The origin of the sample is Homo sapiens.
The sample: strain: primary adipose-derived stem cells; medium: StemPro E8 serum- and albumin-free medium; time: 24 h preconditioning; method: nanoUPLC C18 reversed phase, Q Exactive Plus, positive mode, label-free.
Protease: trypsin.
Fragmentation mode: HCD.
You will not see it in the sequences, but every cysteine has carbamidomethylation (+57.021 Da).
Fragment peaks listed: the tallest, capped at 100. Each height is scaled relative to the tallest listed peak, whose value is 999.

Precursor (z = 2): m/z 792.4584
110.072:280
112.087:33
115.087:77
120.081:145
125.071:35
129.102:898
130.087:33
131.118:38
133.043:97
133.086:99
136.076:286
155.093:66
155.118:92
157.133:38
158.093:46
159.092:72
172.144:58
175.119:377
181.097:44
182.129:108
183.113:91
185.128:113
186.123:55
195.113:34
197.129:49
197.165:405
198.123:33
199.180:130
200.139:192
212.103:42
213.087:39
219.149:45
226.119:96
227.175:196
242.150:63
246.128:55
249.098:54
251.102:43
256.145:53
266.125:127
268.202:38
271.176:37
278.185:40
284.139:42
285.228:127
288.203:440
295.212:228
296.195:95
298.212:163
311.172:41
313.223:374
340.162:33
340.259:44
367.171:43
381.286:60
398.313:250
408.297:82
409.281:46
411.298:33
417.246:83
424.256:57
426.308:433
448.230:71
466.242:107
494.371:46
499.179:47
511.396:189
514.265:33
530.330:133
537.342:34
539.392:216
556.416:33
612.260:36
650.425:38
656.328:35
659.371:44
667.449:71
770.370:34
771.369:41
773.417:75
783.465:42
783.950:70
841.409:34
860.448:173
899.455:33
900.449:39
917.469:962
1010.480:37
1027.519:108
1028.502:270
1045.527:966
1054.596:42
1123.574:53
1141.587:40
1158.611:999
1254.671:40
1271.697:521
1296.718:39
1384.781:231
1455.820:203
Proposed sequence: KALLLQGSNEIEIR (confidence 99%)
Modifications: none
Calculated monoisotopic mass: 1582.9043 Da
Explained intensity: 68%
Bonds covered: 13 of 13
From protein: Collagen alpha-1(I) chain (COL1A1, P02452)
Residues whose order the peaks leave open: none
Peaks accounted for: imm R-17 (112.087), internal AL-28 (157.133), y(1)-17 (158.093), a(2) (172.144), y(1) (175.119), b(2)-18 (182.129), b(2)-17 (183.113), internal AL (185.128), internal LL-28 (199.180), b(2) (200.139), internal LL (227.175), internal LQ (242.150), y(2)-17 (271.176), a(3) (285.228), y(2) (288.203), b(3)-18 (295.212), b(3)-17 (296.195), internal ALL (298.212), b(3) (313.223), internal LLL (340.259), a(4) (398.313), b(4)-18 (408.297), b(4)-17 (409.281), internal ALLL (411.298), y(3) (417.246), b(4) (426.308), a(5) (511.396), y(9)-18(2+) (514.265), y(4) (530.330), b(5) (539.392), b(6)-17 (650.425), y(5) (659.371), b(6) (667.449), y(6) (773.417), parent-17(2+) (783.950), y(7) (860.448), y(8)-18 (899.455), y(8)-17 (900.449), y(8) (917.469), y(9)-18 (1027.519), y(9)-17 (1028.502), y(9) (1045.527), b(10) (1054.596), y(10)-17 (1141.587), y(10) (1158.611), y(11)-17 (1254.671), y(11) (1271.697), b(12) (1296.718), y(12) (1384.781), y(13) (1455.820)